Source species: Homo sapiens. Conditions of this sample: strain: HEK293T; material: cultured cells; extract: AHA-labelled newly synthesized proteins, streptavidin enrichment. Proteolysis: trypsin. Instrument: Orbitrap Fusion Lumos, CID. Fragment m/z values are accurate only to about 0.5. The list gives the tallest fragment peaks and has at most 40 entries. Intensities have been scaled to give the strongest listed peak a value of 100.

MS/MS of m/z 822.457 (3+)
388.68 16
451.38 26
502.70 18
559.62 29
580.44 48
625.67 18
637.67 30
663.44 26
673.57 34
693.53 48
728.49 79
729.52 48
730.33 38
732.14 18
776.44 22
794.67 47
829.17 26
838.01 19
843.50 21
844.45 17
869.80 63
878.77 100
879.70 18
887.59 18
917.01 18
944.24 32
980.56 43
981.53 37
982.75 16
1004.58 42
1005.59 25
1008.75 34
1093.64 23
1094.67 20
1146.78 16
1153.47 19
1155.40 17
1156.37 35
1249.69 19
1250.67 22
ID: [TMTpro]-DQDILDLVGVLHDPETLLR (99%)
Elemental formula: C103[13C]7H182N26[15N]2O35
Calculated monoisotopic mass: 2464.3498 Da
Matched intensity: 38%
Cleavages seen: 9 of 18
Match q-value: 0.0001
From protein: Porphobilinogen deaminase (HMBS, P08397)
Residues: 228-246
Species: Homo sapiens
Neutral mass: 2464.349 Da
Stretches of unproven order: D1-D3, L5-D6, L7-V8, P14-R19
Ions assigned: 625.67 = y11^2+ | 637.67 = b9^2+ | 663.44 = b3 | 728.49 = y6 | 729.52 = y6 iso1 | 776.44 = b4 | 843.50 = y7 | 869.80 = b13^2+ | 980.56 = y8 | 1004.58 = b6 | 1005.59 = b6 iso1 | 1093.64 = y9 | 1094.67 = y9 iso1 | 1249.69 = y11